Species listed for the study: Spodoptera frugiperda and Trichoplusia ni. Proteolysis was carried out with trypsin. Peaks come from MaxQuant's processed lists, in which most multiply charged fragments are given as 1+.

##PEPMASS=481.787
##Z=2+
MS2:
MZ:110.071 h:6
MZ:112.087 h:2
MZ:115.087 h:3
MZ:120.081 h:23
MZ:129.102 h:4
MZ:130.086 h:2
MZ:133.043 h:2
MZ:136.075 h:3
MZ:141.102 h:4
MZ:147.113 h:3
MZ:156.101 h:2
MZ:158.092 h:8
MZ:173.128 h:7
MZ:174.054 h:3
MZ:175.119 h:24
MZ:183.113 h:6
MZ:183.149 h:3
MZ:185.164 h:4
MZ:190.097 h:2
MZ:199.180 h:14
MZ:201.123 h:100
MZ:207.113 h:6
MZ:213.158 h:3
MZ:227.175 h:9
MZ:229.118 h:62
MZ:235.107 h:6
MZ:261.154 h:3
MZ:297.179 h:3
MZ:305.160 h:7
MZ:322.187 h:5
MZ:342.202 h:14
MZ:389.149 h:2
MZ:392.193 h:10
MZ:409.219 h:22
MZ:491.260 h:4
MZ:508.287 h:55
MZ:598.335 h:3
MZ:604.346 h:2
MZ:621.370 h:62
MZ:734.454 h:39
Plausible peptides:
1. DLLLVSFR (99%)
Elemental formula: C45H75N11O12
Monoisotopic mass: 961.5597 Da
Intensity explained: 89%
Annotation: 201.12 -> a2, 621.37 -> y5, 229.12 -> b2, 508.29 -> y4, 734.45 -> y6, 175.12 -> y1, 120.08 -> imm. F, 409.22 -> y3, 342.20 -> b3, 199.18 -> LL-CO internal, 392.19 -> y3-NH3, 227.18 -> LL internal, 158.09 -> y1-NH3, 305.16 -> y2-NH3, 207.11 -> SF-CO internal, 235.11 -> SF internal, 322.19 -> y2, 185.16 -> LV-CO internal, 491.26 -> y4-NH3, 213.16 -> LV internal, 604.35 -> y5-NH3, 112.09 -> imm. R-NH3